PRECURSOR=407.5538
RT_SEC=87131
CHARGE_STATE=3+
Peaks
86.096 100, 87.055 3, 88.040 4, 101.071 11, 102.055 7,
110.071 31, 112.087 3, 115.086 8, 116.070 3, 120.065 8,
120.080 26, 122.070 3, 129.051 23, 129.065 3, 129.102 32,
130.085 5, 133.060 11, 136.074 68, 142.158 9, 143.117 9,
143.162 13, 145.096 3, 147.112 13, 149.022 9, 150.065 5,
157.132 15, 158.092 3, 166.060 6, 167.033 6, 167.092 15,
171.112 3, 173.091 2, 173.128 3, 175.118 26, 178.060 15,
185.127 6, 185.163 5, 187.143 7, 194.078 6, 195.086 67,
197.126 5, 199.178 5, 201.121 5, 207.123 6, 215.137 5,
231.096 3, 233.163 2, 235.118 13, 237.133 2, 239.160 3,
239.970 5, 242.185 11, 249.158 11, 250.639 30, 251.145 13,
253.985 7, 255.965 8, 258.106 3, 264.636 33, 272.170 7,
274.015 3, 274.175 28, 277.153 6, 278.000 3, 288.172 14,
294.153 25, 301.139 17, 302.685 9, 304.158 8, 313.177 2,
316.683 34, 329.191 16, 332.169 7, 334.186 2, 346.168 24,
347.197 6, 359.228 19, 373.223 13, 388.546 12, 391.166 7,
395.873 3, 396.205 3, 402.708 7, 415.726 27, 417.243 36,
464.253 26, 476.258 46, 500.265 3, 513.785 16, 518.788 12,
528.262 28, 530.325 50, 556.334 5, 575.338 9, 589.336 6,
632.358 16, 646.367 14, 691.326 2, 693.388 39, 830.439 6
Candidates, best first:
#1 GHVPHYLLER | 99%
PTMs: none; Calculated mass: 1219.6462 Da; Mass error: -5.4 ppm; Matched intensity: 52%; Cleavages seen: 9 of 9; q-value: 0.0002; From protein: Enkurin domain-containing protein 1 (ENKD1, Q9H0I2); Residues: 243-252; Measured neutral mass: 1219.640 Da; Order taken from the database: none
Assigned peaks: L/I immonium (86.096) | E immonium (102.055) | H immonium (110.071) | R-NH3 immonium (112.087) | Y immonium (136.074) | y1-NH3+ (158.092) | a2+ (167.092) | y1+ (175.118) | b2+ (195.086) | internal-VP (197.126) | internal-PH-CO (207.123) | internal-PH (235.118) | internal-HV (237.133) | internal-YL-CO (249.158) | b5++ (264.636) | internal-YL (277.153) | b3+ (294.153) | y2+ (304.158) | internal-HVP (334.186) | b6++ (346.168) | y5++ (347.197) | y9+++ (388.546) | b7++ (402.708) | y6++ (415.726) | y3+ (417.243) | y7++ (464.253) | y8++ (513.785) | b5+ (528.262) | y4+ (530.325) | b6+ (691.326) | y5+ (693.388) | y6+ (830.439)

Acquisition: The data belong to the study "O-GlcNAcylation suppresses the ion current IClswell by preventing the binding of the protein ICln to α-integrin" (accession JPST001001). Organism(s): Homo sapiens. Peptides were generated by digestion with trypsin. The spectra were recorded on Q Exactive.